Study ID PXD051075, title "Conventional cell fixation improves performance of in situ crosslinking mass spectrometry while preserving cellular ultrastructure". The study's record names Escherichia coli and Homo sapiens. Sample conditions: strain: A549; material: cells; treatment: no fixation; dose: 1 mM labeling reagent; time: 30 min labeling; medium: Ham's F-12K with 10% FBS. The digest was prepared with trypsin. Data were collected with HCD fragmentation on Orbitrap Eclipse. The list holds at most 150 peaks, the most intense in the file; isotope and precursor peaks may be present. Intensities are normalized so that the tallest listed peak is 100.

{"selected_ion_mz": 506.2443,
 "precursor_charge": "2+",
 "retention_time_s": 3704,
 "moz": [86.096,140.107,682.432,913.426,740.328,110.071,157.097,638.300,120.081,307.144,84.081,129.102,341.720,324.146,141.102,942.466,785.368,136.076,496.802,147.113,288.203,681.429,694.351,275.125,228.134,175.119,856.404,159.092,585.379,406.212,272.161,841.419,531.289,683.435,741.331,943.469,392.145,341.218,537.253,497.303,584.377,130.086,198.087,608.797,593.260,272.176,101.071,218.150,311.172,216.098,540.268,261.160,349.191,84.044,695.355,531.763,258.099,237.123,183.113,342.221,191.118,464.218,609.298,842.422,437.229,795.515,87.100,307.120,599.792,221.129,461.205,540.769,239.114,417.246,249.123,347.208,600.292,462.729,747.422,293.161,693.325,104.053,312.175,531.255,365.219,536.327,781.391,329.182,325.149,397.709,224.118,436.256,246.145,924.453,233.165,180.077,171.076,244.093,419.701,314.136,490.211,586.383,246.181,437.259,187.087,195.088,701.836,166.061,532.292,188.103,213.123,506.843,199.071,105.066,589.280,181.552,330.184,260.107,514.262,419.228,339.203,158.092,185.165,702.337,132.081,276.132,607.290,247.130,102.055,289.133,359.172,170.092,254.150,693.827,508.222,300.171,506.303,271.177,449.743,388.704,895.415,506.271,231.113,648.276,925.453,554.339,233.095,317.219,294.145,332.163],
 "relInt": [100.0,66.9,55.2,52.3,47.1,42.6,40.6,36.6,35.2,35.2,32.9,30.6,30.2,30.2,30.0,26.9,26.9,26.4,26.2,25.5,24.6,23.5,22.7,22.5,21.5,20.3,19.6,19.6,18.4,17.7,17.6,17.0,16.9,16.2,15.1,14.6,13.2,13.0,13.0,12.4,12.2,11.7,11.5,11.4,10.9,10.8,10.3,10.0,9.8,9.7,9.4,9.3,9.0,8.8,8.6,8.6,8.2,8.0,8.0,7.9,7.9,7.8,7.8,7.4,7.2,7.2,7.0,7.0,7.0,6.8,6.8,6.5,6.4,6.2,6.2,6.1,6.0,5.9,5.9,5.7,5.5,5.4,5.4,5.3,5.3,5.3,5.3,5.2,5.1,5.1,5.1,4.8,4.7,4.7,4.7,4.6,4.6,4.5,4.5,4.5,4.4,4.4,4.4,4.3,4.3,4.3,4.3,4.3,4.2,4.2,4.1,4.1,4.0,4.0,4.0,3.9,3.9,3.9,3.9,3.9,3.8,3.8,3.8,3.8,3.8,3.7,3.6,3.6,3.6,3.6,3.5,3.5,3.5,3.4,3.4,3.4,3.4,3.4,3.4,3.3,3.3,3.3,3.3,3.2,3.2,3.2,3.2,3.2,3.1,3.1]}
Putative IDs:
- SK[Propionyl]FEDMAK [40%]
- something else [60%]
Annotation: 740.33 y6, 120.08 imm. F, 84.08 imm. K-NH3, 129.10 y1-H2O, 147.11 y1, 272.16 b2, 741.33 y6 isotope, 130.09 y1-NH3, 593.26 y5, 218.15 y2, 349.19 y3, 84.04 imm. E-H2O, 464.22 y4, 462.73 y7++, 104.05 imm. M, 924.45 y7, 419.23 b3, 102.06 imm. E, 254.15 b2-H2O, 925.45 y7 isotope, 332.16 y3-NH3